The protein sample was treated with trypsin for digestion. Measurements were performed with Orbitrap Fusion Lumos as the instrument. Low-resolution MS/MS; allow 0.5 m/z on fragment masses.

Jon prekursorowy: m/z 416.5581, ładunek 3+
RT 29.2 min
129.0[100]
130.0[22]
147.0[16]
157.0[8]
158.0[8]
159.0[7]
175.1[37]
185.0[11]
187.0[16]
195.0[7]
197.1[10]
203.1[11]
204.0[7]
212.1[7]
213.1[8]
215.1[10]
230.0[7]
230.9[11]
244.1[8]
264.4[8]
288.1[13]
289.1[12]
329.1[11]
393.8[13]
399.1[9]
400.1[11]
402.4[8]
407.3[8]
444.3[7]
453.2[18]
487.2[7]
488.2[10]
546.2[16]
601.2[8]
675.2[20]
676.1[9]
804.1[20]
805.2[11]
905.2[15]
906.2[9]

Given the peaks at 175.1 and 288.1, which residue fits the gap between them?
Delta = 113.0; match: leucine or isoleucine (L/I) (residue mass 113.1).

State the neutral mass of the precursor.
By the relation M = (m/z − 1.00728) × 3, M is 1246.652 Da.

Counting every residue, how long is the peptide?
The peptide has 13 residues.

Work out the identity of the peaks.
175.1: y(1)
804.1: y(8)
187.0: b(2)
288.1: y(2)
393.8: y(8)-18^2+
805.2: y(8) 13C
488.2: y(10)^2+
158.0: y(1)-17
157.0: y(1)-18
195.0: y(3)^2+
444.3: b(5)

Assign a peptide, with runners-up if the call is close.
1) SVSVAAGESATLR 0.90
2) TKLTEEEKNR 0.05
The fragments do not clearly separate these candidates.

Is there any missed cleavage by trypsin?
No missed cleavages.